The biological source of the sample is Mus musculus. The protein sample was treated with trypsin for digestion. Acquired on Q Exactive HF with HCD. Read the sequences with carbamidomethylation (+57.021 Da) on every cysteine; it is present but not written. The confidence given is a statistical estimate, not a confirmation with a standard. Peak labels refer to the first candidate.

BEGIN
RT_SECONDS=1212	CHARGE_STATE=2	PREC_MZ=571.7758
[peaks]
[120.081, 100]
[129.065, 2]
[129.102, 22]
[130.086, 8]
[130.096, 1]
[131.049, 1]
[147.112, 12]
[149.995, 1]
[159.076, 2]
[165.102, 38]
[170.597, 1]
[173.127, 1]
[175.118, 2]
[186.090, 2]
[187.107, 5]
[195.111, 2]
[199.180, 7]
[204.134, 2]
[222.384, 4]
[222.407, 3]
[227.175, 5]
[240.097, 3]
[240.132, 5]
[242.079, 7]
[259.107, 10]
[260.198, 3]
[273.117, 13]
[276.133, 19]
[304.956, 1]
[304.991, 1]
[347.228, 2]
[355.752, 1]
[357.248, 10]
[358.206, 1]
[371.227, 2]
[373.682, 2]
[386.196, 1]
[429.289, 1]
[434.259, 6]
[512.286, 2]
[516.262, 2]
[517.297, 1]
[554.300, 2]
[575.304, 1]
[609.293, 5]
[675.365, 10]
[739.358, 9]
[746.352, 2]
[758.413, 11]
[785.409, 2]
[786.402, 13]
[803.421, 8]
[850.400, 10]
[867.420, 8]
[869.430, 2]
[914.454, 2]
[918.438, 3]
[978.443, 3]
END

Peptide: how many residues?
It contains 10 residues.

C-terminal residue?
K = lysine.

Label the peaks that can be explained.
147.11 -> y1 +K, 260.20 -> y2 +L, 347.23 -> y3 +S, 434.26 -> y4 +S, 739.36 -> y7 +GTM[Oxidation], 867.42 -> y8 +Q, 276.13 -> b2 +FQ, 129.10 -> y1-H2O, 130.09 -> y1-NH3, 517.30 -> y5-CH4SO, 675.37 -> y7-CH4SO, 803.42 -> y8-CH4SO, 850.40 -> y8-NH3, 259.11 -> b2-NH3, 159.08 -> int GT, 120.08 -> imm. F

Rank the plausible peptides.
{"FQQGTM[Oxidation]SSLK": "very high"}

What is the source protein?
Mevalonate kinase (Mvk, Q9R008), residues 216 to 225.

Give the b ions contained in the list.
b2.